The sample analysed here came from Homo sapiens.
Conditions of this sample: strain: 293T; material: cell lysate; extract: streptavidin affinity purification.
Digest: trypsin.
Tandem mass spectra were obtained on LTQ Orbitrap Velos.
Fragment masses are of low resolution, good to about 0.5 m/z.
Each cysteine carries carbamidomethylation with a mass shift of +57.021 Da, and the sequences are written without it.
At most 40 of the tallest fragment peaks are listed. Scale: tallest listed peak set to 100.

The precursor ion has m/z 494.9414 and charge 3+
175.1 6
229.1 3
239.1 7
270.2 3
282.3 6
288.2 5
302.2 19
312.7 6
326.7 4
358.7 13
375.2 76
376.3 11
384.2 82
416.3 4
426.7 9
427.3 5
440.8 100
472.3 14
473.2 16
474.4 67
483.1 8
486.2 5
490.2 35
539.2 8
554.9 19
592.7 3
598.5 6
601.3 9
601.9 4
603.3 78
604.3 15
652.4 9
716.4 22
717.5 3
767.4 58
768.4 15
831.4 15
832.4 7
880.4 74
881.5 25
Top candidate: [+26.0157]-VRPCIDLIDSLR
Confidence: 80%
Also possible: none
Precursor neutral mass: 1481.802 Da
Annotation:
m/z 175.1: y1
m/z 282.3: b2
m/z 288.2: y2
m/z 302.2: y5++
m/z 326.7: b5++
m/z 358.7: y6++
m/z 375.2: y3
m/z 376.3: y3 isotope
m/z 384.2: b6++
m/z 416.3: y7++
m/z 440.8: b7++
m/z 473.2: y4-NH3 or y8++
m/z 490.2: y4
m/z 539.2: b4
m/z 554.9: b9++
m/z 598.5: b10++
m/z 601.3: y10++
m/z 603.3: y5
m/z 604.3: y5 isotope
m/z 652.4: b5
m/z 716.4: y6
m/z 717.5: y6 isotope
m/z 767.4: b6
m/z 768.4: b6 isotope
m/z 831.4: y7
m/z 832.4: y7 isotope
m/z 880.4: b7
m/z 881.5: b7 isotope